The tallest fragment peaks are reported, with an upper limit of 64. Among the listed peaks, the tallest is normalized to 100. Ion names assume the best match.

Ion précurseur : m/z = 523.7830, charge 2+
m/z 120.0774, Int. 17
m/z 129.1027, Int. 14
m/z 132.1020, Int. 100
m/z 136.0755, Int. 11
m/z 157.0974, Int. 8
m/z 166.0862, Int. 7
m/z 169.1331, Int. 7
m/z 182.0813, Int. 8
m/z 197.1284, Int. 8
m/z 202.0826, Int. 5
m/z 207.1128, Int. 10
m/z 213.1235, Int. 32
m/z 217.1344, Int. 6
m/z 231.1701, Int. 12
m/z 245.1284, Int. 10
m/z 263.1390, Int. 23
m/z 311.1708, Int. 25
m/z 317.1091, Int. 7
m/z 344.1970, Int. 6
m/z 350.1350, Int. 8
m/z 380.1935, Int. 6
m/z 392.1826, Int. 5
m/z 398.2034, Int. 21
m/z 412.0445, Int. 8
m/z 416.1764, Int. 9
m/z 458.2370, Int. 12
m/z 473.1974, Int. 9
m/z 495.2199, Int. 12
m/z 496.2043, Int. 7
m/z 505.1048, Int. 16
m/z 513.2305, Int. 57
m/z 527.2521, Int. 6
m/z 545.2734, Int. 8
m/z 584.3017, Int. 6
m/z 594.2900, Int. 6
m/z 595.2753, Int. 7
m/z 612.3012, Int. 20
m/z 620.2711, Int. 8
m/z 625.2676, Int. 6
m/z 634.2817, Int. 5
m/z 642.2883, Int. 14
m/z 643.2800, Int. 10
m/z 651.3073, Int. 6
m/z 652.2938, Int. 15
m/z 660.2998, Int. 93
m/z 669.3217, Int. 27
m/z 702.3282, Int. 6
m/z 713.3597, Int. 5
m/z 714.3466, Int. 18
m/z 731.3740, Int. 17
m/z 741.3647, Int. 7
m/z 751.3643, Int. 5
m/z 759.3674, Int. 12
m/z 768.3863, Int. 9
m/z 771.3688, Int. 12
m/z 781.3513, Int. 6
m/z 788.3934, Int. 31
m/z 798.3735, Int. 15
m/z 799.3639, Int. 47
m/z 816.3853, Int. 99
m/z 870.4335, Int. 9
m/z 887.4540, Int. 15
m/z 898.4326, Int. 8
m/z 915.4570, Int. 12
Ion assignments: {"y1 +L": 132.1020, "y2 +V": 231.1701, "b2 +FP": 245.1284, "b3 +V": 344.1970, "b4 +N": 458.2370, "b5 +S": 545.2734, "b6 +D": 660.2998, "b7 +V": 759.3674, "b8 +G": 816.3853, "b9 +V": 915.4570, "b6-18": 642.2883, "b8-18": 798.3735, "b8-17": 799.3639, "b9-17": 898.4326, "a2": 217.1344, "a7": 731.3740, "a8": 788.3934, "VG-28 internal": 129.1027, "VG internal": 157.0974, "PV-28 internal": 169.1331, "PV internal": 197.1284, "NS internal": 202.0826, "PVN internal": 311.1708, "NSD internal": 317.1091, "PVNS internal": 398.2034, "VNSD internal": 416.1764, "PVNSD internal": 513.2305, "PVNSDV internal": 612.3012}
Plausible peptides:
* FPVNSDVGVL: 0.98
Formula: C48H75N11O15; Calculated monoisotopic mass: 1045.5444 Da; Backbone bonds with an ion: 8 of 9; Source protein: Coatomer subunit delta (ARCN1, P48444); Location: 353-362; Neutral mass: 1045.551 Da; Order not shown by the fragments: F1-P2

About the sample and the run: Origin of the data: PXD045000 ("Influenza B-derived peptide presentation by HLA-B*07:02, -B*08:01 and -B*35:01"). Organism of origin: Homo sapiens. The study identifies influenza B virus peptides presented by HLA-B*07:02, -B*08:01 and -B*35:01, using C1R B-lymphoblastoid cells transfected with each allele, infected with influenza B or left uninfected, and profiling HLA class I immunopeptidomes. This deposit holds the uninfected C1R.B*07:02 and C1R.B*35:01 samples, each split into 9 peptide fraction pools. Sample conditions: strain: C1R.B*35:01; material: B-lymphoblastoid cells; genotype: transfected with HLA-B*35:01; treatment: uninfected; extract: HLA class I peptides immunopurified with W6/32 antibody; fraction: pool 2. The samples were not digested with a protease. Run on Q Exactive.